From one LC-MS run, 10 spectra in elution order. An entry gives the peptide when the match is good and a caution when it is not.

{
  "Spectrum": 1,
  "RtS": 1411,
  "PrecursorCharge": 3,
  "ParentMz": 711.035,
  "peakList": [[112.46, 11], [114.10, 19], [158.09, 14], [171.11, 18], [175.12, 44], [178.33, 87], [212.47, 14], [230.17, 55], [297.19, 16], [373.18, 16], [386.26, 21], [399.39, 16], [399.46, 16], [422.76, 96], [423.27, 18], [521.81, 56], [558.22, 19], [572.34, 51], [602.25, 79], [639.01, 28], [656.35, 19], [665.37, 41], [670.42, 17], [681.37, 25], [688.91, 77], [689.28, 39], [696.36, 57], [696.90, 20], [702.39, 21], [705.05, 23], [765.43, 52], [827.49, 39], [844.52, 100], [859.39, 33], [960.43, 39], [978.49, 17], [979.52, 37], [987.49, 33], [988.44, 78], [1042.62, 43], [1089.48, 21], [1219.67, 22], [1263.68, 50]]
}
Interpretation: TDRGGDSIGETPTPGASK(tmt)R, 99%
Explained peaks: 844.52 [y6] | 422.76 [y6(2+)] | 602.25 [b6] | 521.81 [y8(2+)] | 230.17 [cleaved tag] | 765.43 [y13(2+)] | 572.34 [y9(2+)] | 175.12 [y1] | 1042.62 [y8] | 665.37 [y11(2+)] | 689.28 [b7] | 827.49 [y6-17] | 859.39 [b9] | 639.01 [y17(3+)] | 1089.48 [b11] | 171.11 [internal IG] | 373.18 [b3] | 158.09 [y1-17]

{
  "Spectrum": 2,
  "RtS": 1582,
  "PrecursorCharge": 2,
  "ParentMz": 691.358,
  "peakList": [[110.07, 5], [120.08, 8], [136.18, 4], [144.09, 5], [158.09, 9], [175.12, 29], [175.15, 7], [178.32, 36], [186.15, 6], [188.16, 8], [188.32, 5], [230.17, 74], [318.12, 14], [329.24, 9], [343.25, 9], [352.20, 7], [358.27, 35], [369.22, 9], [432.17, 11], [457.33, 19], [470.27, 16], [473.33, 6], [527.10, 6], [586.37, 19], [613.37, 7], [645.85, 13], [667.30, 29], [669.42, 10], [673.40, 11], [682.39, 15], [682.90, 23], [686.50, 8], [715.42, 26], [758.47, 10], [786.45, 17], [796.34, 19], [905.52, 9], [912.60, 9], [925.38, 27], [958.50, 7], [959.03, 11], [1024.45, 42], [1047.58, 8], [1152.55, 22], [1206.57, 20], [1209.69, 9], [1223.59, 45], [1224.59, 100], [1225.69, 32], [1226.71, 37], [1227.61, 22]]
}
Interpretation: (tmt)-KVEEAFNC(cam)R, 65%; else K(tmt)VEEAFNC(cam)R, 30%
These differ only in where the modification sits.
Explained peaks, taking the likeliest candidate: 230.17 [cleaved tag] | 1024.45 [y8] | 358.27 [b1] | 667.30 [y5] | 175.12 [y1] | 925.38 [y7] | 715.42 [b4] | 586.37 [b3] | 457.33 [b2] | 796.34 [y6] | 786.45 [b5] | 318.12 [y2-17] | 432.17 [y3-17] | 158.09 [y1-17] | 1047.58 [b7] | 120.08 [imm(F)]

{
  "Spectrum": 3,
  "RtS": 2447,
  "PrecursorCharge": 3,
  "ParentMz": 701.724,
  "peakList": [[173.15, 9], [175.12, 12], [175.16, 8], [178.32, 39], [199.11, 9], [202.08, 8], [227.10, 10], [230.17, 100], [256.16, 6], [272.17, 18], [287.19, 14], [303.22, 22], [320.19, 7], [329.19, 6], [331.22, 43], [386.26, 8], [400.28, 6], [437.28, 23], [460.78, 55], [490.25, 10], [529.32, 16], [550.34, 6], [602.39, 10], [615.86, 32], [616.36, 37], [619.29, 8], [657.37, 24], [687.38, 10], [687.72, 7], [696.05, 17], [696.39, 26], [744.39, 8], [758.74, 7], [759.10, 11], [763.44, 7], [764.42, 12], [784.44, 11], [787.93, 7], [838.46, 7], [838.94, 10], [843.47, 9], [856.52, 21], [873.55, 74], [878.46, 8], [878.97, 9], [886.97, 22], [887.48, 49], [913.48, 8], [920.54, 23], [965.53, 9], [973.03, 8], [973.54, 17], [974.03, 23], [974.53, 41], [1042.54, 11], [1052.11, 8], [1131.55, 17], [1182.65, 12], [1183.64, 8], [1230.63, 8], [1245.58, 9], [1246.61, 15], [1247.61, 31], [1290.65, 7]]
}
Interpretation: (tmt)-TPTQTN(deam)GSNVPFK(tmt)PR, 95%
Explained peaks: 230.17 [cleaved tag] | 873.55 [y5] | 331.22 [b1] | 616.36 [y9(2+) 13C] | 615.86 [y9(2+)] | 696.39 [parent-17(3+) 13C] | 657.37 [b4] | 437.28 [y5(2+)] | 886.97 [y14(2+)] | 303.22 [a1] | 856.52 [y5-17] | 272.17 [y2] | 696.05 [parent-17(3+)] | 1131.55 [b9] | 529.32 [b3] | 175.12 [y1] | 602.39 [internal PFK(tmt)] | 878.46 [y14-17(2+)] | 787.93 [y12(2+)] | 838.46 [y13(2+)] | 400.28 [a2]

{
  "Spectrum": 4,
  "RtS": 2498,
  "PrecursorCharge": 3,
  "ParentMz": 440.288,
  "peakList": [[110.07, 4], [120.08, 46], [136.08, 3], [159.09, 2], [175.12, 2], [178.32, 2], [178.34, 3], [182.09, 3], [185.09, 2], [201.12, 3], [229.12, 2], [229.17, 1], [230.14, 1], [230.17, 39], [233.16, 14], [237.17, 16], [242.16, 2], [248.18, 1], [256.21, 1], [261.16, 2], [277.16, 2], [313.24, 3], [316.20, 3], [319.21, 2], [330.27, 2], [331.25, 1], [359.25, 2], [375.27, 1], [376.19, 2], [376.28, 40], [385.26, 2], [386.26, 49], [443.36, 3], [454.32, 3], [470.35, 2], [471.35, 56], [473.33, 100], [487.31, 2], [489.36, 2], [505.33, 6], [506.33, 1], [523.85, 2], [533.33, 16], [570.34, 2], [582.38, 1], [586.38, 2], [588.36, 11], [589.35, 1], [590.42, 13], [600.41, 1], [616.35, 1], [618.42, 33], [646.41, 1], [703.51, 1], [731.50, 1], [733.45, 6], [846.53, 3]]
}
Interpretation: LK(tmt)FIDPK(tmt), 95%
Explained peaks: 473.33 [y2] | 471.35 [b2] | 120.08 [imm(F)] | 376.28 [y1] | 230.17 [cleaved tag] | 618.42 [b3] | 237.17 [y2(2+)] | 233.16 [internal FI-28] | 590.42 [a3] | 588.36 [y3] | 505.33 [internal K(tmt)F] | 733.45 [internal K(tmt)FID] | 454.32 [b2-17] | 846.53 [b5] | 443.36 [a2] | 201.12 [internal ID-28] | 261.16 [internal FI] | 359.25 [y1-17] | 376.19 [internal FID] | 570.34 [y3-18] | 229.12 [internal ID] | 703.51 [a4] | 731.50 [b4] | 600.41 [b3-18]

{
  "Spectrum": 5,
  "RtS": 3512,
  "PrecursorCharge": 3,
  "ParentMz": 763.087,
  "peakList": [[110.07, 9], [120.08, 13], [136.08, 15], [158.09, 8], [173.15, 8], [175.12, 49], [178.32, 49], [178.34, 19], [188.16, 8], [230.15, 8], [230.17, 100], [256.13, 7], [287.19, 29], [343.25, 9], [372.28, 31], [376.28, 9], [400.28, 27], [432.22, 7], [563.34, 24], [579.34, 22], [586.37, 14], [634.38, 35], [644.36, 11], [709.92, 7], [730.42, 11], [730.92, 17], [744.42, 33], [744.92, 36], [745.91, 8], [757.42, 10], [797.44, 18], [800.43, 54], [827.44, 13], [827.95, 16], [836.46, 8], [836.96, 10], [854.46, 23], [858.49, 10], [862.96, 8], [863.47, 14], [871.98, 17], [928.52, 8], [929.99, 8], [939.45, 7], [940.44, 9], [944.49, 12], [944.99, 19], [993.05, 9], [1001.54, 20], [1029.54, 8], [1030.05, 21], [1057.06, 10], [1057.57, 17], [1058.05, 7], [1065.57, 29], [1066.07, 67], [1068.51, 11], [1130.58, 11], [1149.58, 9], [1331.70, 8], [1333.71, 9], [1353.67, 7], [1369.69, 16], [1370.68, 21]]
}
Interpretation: (tmt)-GIYAYGFEK(tmt)PSAIQQ(deam)R, 55%; else (tmt)-GIYAYGFEK(tmt)PSAIQ(deam)QR, 40%
These differ only in where the modification sits.
Explained peaks, taking the likeliest candidate: 230.17 [cleaved tag] | 800.43 [y7] | 175.12 [y1] | 744.92 [b9(2+) 13C] | 634.38 [b4] | 744.42 [b9(2+)] | 372.28 [a2] | 287.19 [b1] | 400.28 [b2] | 563.34 [b3] | 854.46 [b6] | 579.34 [y8(2+)] | 1001.54 [b7] | 944.99 [y14(2+) 13C] | 797.44 [b5] | 871.98 [b12(2+)] | 1057.57 [b15(2+) 13C] | 827.95 [b11-17(2+)] | 136.08 [imm(Y)] | 863.47 [b12-17(2+)] | 120.08 [imm(F)] | 827.44 [y12(2+)] | 944.49 [y14(2+)] | 1130.58 [b8] | 836.96 [b11(2+) 13C] | 757.42 [parent-17(3+)] | 1057.06 [b15(2+)] | 862.96 [y13(2+)] | 928.52 [b13(2+)] | 158.09 [y1-17] | 836.46 [b11(2+)] | 745.91 [y11(2+)] | 432.22 [y3] | 256.13 [internal PSA]

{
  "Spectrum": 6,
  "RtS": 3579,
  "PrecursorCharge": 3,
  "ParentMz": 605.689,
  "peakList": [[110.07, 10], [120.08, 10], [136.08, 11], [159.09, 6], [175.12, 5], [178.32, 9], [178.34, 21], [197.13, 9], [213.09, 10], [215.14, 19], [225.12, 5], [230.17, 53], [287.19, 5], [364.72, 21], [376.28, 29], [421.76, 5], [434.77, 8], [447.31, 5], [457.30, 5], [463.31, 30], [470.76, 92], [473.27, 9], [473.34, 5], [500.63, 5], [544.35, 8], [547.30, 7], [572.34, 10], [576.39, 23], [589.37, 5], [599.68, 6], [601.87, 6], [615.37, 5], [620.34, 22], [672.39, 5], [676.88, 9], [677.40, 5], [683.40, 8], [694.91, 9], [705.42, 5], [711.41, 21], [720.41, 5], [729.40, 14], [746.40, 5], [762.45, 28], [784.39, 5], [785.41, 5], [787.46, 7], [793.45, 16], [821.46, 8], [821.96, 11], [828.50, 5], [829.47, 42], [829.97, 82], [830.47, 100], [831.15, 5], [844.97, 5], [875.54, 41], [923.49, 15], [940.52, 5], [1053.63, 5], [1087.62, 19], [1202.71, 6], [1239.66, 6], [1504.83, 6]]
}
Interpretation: (tmt)-GWVRPDLGELSK(tmt), 99%
Explained peaks: 470.76 [b6(2+)] | 230.17 [cleaved tag] | 875.54 [y6] | 463.31 [y2] | 376.28 [y1] | 762.45 [y5] | 576.39 [y3] | 620.34 [b9(2+)] | 364.72 [b4(2+)] | 711.41 [b4-17] | 1087.62 [y8] | 923.49 [b6-17] | 572.34 [b3] | 213.09 [internal PD] | 676.88 [b10(2+)] | 473.27 [b2] | 544.35 [a3] | 547.30 [b8-17(2+)] | 599.68 [parent-18(3+)] | 159.09 [imm(W)] | 1239.66 [b9] | 940.52 [b6] | 287.19 [b1]

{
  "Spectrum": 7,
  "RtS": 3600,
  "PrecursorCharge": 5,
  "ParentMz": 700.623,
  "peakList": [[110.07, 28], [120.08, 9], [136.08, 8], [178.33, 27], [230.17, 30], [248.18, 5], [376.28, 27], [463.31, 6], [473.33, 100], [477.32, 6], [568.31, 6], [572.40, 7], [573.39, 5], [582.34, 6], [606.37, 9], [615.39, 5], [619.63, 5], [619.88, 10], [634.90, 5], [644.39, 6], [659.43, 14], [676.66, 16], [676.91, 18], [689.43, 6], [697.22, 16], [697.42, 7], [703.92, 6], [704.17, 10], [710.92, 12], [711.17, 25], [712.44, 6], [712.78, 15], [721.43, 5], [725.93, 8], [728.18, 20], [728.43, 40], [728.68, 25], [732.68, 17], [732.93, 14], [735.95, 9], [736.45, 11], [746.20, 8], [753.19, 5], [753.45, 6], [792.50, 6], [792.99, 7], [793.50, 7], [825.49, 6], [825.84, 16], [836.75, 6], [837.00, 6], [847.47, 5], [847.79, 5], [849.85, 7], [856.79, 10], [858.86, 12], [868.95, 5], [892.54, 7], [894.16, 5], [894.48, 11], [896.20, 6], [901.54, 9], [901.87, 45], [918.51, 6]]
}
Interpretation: (tmt)-AIEALSGK(tmt)IELHGK(tmt)PIEVEHSVPK(tmt) isolated at M+1, 90%
Explained peaks: 473.33 [y2] | 901.87 [b19(3+) 13C] | 230.17 [cleaved tag] | 110.07 [imm(H)] | 376.28 [y1] | 712.78 [b14(3+) 13C] | 659.43 [y4] | 736.45 [b10(2+) 13C] | 901.54 [b19(3+)] | 735.95 [b10(2+)] | 606.37 [b8-17(2+)] | 572.40 [y3] | 793.50 [b11(2+) 13C2] | 792.99 [b11(2+) 13C] | 792.50 [b11(2+)] | 712.44 [b14(3+)]

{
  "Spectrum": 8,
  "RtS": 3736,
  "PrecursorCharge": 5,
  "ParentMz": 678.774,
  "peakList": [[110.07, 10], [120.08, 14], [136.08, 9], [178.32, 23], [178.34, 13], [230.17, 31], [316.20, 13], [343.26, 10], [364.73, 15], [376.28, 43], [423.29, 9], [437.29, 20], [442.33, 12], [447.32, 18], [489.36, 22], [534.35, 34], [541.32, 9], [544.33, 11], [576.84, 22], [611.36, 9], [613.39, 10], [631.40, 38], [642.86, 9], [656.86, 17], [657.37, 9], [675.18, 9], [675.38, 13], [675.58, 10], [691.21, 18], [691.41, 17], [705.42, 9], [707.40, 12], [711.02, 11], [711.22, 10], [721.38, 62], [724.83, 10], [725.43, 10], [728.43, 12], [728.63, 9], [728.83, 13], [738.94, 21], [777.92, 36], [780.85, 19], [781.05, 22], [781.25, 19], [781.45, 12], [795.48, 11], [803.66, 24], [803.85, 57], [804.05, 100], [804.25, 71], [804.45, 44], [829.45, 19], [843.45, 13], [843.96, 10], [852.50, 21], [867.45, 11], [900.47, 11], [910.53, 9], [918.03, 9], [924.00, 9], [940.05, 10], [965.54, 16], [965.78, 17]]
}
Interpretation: (tmt)-TK(tmt)EYTAC(cam)ELMNIYK(tmt)TDNHLK(tmt) isolated at M+1, 99%
Explained peaks: 721.38 [b8(2+)] | 376.28 [y1] | 777.92 [b9(2+)] | 230.17 [cleaved tag] | 576.84 [b6(2+)] | 489.36 [y2] | 852.50 [y10(2+)] | 738.94 [y8(2+)] | 656.86 [b7(2+)] | 843.45 [b10(2+)] | 675.38 [parent-17(5+) 13C] | 795.48 [y9(2+)] | 900.47 [b11(2+)] | 675.58 [parent-17(5+) 13C2] | 110.07 [imm(H)] | 918.03 [y11(2+)] | 541.32 [b5(2+)] | 675.18 [parent-17(5+)] | 136.08 [imm(Y)]

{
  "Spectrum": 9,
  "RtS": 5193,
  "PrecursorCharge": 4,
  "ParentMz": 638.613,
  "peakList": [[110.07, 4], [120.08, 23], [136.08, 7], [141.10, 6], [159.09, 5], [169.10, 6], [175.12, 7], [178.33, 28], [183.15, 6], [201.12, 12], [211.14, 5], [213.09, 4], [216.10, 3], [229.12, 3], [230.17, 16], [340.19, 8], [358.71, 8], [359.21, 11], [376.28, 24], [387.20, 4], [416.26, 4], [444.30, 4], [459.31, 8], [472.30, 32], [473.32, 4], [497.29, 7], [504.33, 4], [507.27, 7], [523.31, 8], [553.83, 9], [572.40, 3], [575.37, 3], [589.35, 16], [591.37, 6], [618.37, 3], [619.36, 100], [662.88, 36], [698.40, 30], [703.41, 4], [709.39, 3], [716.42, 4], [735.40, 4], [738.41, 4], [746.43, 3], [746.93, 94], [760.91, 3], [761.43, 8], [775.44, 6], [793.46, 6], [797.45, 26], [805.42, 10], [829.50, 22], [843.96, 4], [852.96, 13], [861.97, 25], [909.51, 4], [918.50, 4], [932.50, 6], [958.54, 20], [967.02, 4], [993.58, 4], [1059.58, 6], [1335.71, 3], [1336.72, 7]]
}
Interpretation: (tmt)-EIFPLETPAFAIK(tmt)EQGFR, 99%
Explained peaks: 619.36 [b3] | 746.93 [y11(2+)] | 662.88 [y9(2+)] | 472.30 [b2] | 698.40 [y10(2+)] | 797.45 [y12(2+)] | 861.97 [y13(2+)] | 120.08 [imm(F)] | 829.50 [b5] | 958.54 [b6] | 230.17 [cleaved tag] | 589.35 [y8(2+)] | 852.96 [y13-18(2+)] | 359.21 [b1] | 553.83 [y7(2+)] | 340.19 [internal PLE] | 497.29 [y6(2+)] | 175.12 [y1] | 507.27 [y4] | 1059.58 [b7] | 169.10 [internal PA] | 141.10 [internal PA-28] | 591.37 [a3] | 183.15 [internal PL-28] | 211.14 [internal PL] | 444.30 [a2] | 387.20 [internal PAFA] | 918.50 [y14(2+)] | 716.42 [b4] | 738.41 [y11-17(2+)] | 909.51 [y14-18(2+)] | 993.58 [y6]

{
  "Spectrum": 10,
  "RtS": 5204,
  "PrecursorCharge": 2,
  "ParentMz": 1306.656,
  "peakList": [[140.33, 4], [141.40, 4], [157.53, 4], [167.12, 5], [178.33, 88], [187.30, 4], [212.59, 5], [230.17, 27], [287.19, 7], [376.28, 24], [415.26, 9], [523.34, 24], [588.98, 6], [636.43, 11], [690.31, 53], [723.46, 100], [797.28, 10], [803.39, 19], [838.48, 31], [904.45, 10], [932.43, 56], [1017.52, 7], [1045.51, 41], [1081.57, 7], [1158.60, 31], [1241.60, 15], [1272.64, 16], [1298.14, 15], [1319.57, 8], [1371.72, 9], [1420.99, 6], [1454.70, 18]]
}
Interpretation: (tmt)-GQC(cam)DLELINVC(cam)NEN(deam)SLFK(tmt), 99%
Explained peaks: 723.46 [y4] | 932.43 [b6] | 690.31 [b4] | 1045.51 [b7] | 1158.60 [b8] | 838.48 [y5] | 230.17 [cleaved tag] | 523.34 [y2] | 376.28 [y1] | 803.39 [b5] | 1454.70 [y10] | 1272.64 [b9] | 1298.14 [parent-17(2+)] | 1241.60 [y8] | 636.43 [y3] | 1371.72 [b10] | 415.26 [b2] | 1017.52 [a7] | 1081.57 [y7] | 287.19 [b1]

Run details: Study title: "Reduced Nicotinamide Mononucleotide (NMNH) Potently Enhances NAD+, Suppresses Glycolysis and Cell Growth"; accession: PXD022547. Material from Homo sapiens was analysed. Sample details: material: cultured cells. Digest: trypsin. The mass spectrometer used was Orbitrap Fusion Lumos, with HCD as the fragmentation method.